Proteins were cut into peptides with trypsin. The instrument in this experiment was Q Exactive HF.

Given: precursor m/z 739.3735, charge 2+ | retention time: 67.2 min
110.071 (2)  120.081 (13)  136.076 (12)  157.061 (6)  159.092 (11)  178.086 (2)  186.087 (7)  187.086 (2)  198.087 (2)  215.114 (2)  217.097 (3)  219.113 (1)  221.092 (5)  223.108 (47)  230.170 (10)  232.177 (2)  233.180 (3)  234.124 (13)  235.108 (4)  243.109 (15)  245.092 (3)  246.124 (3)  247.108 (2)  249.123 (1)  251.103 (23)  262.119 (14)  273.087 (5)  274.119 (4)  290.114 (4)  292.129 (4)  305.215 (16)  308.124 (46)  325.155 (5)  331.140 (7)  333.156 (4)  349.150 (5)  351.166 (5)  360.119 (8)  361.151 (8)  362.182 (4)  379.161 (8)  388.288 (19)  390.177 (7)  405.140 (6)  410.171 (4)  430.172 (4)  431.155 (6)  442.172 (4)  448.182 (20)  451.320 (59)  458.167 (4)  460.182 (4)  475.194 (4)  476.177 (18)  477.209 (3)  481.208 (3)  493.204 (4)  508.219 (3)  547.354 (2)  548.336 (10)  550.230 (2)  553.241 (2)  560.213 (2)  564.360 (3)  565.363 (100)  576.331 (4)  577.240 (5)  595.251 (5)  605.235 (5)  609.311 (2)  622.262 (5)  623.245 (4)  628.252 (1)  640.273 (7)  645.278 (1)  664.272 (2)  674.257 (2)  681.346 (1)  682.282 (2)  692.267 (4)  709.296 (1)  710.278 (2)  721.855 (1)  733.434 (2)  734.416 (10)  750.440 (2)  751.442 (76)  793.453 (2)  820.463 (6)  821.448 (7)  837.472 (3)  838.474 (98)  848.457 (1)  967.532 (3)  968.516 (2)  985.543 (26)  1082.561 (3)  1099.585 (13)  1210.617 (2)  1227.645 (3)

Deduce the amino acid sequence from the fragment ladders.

The precursor sits at m/z 739.3735 with charge 2+, so the neutral mass is 1476.732 Da.

y ladder (C-terminus first), start = water + proton (19.018):
y1 451.320: +432.302 = K(+304.21)
y2 565.363: +114.043 = N
y3 751.442: +186.079 = W
y4 838.474: +87.032 = S
y5 985.543: +147.069 = F
y6 1099.585: +114.042 = N
y? 1227.645: +128.060 = tentatively Q, or A + G, order unknown
Gap from the last y ion to MH+: 250.09 = tentatively S + Y, order unknown

With a proton (1.007) as the starting point, the b ladder from the N-terminus reads:
b2 251.103: +250.096 = tentatively S + Y, order unknown
b3 308.124: +57.021 = G
b4 379.161: +71.037 = A
b5 493.204: +114.043 = N
b6 640.273: +147.069 = F

The steps fix [gap 250.096]GANFSWNK[TMTpro], where a mass stands for residues that they leave open.

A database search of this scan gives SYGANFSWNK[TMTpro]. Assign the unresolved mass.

The gap of 250.096 is SY, calculated 250.095.
The whole peptide comes to 1476.732 Da, against 1476.732 measured.

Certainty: near certain
Fragment matches: 451.320 (y(1)), 565.363 (y(2)), 751.442 (y(3)), 838.474 (y(4)), 985.543 (y(5)), 1099.585 (y(6)), 1227.645 (y(8)), 251.103 (b(2)), 308.124 (b(3)), 379.161 (b(4)), 493.204 (b(5)), 640.273 (b(6)), 547.354 (y(2)-H2O), 548.336 (y(2)-NH3), 733.434 (y(3)-H2O), 734.416 (y(3)-NH3), 820.463 (y(4)-H2O), 821.448 (y(4)-NH3), 967.532 (y(5)-H2O), 968.516 (y(5)-NH3), 1082.561 (y(6)-NH3), 1210.617 (y(8)-NH3), 290.114 (b(3)-H2O), 361.151 (b(4)-H2O), 475.194 (b(5)-H2O), 476.177 (b(5)-NH3), 622.262 (b(6)-H2O), 623.245 (b(6)-NH3), 709.296 (b(7)-H2O), 710.278 (b(7)-NH3), 223.108 (a(2)), 351.166 (a(4)), 186.087 (internal AN), 217.097 (internal FS-H2O), 221.092 (internal YG), 234.124 (internal NF-CO), 235.108 (internal FS), 243.109 (internal GAN), 246.124 (internal SW-CO), 262.119 (internal NF), 274.119 (internal SW), 292.129 (internal YGA), 331.140 (internal NFS-H2O), 333.156 (internal ANF), 349.150 (internal NFS), 390.177 (internal GANF), 120.081 (immonium F), 136.076 (immonium Y), 159.092 (immonium W), 305.215 (tag ion)